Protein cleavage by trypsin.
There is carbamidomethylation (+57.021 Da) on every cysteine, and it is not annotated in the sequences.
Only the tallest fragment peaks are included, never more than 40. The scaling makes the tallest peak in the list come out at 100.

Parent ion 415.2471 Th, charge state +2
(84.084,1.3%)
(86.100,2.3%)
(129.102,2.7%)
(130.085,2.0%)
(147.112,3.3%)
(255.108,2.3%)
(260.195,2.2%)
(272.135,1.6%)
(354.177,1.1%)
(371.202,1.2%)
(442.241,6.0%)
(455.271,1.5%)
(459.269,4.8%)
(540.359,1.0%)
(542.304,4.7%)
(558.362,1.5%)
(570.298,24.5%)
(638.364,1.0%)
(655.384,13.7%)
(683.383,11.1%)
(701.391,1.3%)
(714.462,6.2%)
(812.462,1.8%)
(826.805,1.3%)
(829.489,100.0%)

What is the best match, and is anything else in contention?
DRVAQIK (very high)

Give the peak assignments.
129.102 y1-18, 130.085 y1-17, 147.112 y1, 255.108 b2-17, 260.195 y2, 272.135 b2, 354.177 b3-17, 371.202 b3, 442.241 b4, 455.271 internal-RVAQ, 542.304 a5, 558.362 y5, 570.298 b5, 655.384 a6, 683.383 b6, 714.462 y6, 829.489 precursor

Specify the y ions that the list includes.
y1, y2, y5 and y6.

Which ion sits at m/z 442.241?
The identity of the m/z 442.241 peak is b4: the first 4 residues (DRVA), charge 1+.

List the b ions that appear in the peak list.
b2, b3, b4, b5 and b6.